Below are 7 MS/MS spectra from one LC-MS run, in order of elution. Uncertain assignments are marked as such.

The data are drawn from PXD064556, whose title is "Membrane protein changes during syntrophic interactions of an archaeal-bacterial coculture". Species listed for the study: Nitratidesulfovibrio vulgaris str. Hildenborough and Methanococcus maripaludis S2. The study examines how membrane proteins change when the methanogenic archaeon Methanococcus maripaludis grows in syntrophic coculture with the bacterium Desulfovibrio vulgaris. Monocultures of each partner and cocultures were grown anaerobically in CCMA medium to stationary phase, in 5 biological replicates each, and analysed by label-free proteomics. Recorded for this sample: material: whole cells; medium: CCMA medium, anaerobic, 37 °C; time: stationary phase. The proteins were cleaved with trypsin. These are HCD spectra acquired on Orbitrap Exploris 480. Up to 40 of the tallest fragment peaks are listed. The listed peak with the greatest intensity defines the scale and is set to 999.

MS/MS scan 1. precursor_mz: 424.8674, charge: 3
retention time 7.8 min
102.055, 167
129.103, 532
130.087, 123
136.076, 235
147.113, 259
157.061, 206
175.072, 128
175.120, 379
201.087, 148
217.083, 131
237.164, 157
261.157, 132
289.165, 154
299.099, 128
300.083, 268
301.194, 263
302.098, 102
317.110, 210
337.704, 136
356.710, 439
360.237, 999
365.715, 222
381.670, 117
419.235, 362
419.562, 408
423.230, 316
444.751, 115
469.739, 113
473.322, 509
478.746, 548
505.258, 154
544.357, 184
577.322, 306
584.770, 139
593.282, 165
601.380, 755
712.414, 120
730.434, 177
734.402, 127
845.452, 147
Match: SDD(-18.01)QDEGAIGKR (40%); or SD(-18.01)DQDEGAIGKR (40%); or S(-18.01)DDQDEGAIGKR (10%)
The site of the modification is ambiguous.
Peak assignments (top candidate): E immonium 102.055; a(2) 175.072; y(1) 175.120; y(4)^2 237.164; b(3) 300.083; y(6)^2 301.194; DEG internal 302.098; y(7)-18^2 356.710; y(3) 360.237; y(7)^2 365.715; y(8)^2 423.230; y(4) 473.322; y(9)-17^2 478.746; y(5) 544.357; y(11)-17^2 584.770; y(11)^2 593.282; y(6) 601.380; y(7)-18 712.414; y(8) 845.452

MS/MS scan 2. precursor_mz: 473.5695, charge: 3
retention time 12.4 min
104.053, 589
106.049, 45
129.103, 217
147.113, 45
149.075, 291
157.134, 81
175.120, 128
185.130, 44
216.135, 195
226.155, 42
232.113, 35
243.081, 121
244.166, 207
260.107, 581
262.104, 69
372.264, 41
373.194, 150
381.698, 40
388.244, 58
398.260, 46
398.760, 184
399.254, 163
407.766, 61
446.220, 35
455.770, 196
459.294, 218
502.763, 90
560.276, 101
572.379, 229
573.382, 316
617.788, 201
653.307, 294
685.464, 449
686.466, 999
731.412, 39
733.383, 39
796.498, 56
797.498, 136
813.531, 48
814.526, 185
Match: IADDLETTGN(+0.98)GRR (95%)
Calculated mass: 1417.6797 Da
Peak assignments: a(2) 157.134; y(1) 175.120; b(2) 185.130; y(7)^2 381.698; y(3) 388.244; y(8)^2 446.220; y(9)^2 502.763; y(10)^2 560.276; y(11)^2 617.788; y(12)^2 653.307

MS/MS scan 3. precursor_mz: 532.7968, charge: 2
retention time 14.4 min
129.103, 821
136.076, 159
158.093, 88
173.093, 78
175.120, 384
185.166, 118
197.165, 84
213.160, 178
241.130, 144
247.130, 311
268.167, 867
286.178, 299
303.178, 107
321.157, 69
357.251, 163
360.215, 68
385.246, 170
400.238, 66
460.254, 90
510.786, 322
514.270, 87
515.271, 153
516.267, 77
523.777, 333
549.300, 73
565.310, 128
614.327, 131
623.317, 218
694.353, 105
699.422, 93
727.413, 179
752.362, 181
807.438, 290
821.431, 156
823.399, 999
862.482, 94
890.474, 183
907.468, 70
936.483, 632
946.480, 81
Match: TRLENIYR (99%)
Calculated mass: 1063.5774 Da
Peak assignments: Y immonium 136.076; y(1)-17 158.093; y(1) 175.120; b(2)-17 241.130; y(2)-17 321.157; y(4) 565.310; b(5) 614.327; y(5) 694.353; b(6) 727.413; y(6) 807.438; a(7) 862.482; b(7) 890.474

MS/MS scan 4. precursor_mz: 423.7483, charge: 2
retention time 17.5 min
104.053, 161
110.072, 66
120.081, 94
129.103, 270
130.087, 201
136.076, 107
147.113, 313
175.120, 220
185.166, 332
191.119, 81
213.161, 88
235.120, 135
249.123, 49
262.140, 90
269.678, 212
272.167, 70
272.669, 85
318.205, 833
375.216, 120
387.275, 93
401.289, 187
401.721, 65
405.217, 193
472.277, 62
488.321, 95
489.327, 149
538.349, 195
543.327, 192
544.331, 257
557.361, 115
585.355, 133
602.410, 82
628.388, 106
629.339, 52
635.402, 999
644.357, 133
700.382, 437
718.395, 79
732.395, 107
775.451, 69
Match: AFRPIDK (98%)
Calculated mass: 845.4759 Da
Peak assignments: F immonium 120.081; y(1)-18 129.103; y(1)-17 130.087; y(1) 147.113; a(2) 191.119; y(2) 262.140; b(3) 375.216; y(4) 472.277; a(5) 557.361; b(5) 585.355; b(6) 700.382; y(6) 775.451

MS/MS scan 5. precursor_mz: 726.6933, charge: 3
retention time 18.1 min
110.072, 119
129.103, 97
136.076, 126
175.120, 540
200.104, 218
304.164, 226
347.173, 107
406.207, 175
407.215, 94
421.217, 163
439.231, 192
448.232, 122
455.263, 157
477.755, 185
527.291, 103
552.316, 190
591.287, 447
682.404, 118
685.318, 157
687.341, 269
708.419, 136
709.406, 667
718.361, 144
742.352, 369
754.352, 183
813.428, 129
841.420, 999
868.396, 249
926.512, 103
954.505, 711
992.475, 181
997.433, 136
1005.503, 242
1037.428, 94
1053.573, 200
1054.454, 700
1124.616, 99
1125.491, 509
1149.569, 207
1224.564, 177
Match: RAEAAAN(+0.98)GVIVAGENYGQGSSR (90%)
Calculated mass: 2177.0461 Da
Peak assignments: Y immonium 136.076; y(1) 175.120; y(4) 406.207; b(9)^2 421.217; b(10)^2 477.755; b(11)^2 527.291; y(6) 591.287; b(8) 742.352; y(7) 754.352; a(9) 813.428; b(9) 841.420; y(8) 868.396; a(10) 926.512; b(10) 954.505; y(9) 997.433; y(10)-17 1037.428; b(11) 1053.573; y(10) 1054.454; b(12) 1124.616; y(11) 1125.491; y(12) 1224.564

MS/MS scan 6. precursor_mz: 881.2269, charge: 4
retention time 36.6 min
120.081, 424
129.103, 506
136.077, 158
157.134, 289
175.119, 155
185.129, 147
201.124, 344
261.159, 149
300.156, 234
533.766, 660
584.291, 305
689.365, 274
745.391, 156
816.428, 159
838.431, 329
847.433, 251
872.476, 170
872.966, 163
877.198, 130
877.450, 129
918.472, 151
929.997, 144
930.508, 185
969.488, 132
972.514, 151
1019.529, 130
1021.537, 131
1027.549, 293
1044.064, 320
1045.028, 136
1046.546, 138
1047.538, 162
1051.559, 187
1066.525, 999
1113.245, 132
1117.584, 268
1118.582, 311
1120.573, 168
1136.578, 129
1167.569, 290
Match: ALDAAGPDASRPLWGVPVTVKDALTTAGTPTTAGSR isolated at M+1 (90%)
Calculated mass: 3519.8322 Da
Peak assignments: a(2) 157.134; y(1) 175.119; b(2) 185.129; b(3) 300.156; y(7) 689.365; y(9) 847.433; y(10) 918.472; y(20)^2 972.514; y(11) 1019.529; b(21)^2 1051.559; y(12) 1120.573

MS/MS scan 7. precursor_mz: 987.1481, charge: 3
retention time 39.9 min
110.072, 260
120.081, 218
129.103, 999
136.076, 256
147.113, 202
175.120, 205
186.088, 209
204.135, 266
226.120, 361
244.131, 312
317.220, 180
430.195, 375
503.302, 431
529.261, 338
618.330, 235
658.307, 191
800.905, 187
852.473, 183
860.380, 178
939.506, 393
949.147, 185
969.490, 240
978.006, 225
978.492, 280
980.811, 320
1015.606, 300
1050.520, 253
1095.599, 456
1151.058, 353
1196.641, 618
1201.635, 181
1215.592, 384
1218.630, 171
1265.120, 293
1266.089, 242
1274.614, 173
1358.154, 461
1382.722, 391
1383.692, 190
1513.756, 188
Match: DKGEVESDAEAMANMDHLGKVIDWLGK isolated at M+1 (90%)
Calculated mass: 2957.3899 Da
Peak assignments: H immonium 110.072; y(1)-18 129.103; y(1) 147.113; AN internal 186.088; y(2) 204.135; b(2)-18 226.120; b(2) 244.131; y(3) 317.220; b(4) 430.195; y(4) 503.302; b(5) 529.261; y(5) 618.330; b(6) 658.307; b(8) 860.380; parent-18^3 980.811; y(9) 1015.606; y(21)^2 1151.058; y(22)^2 1215.592; y(23)^2 1265.120; y(25)^2 1358.154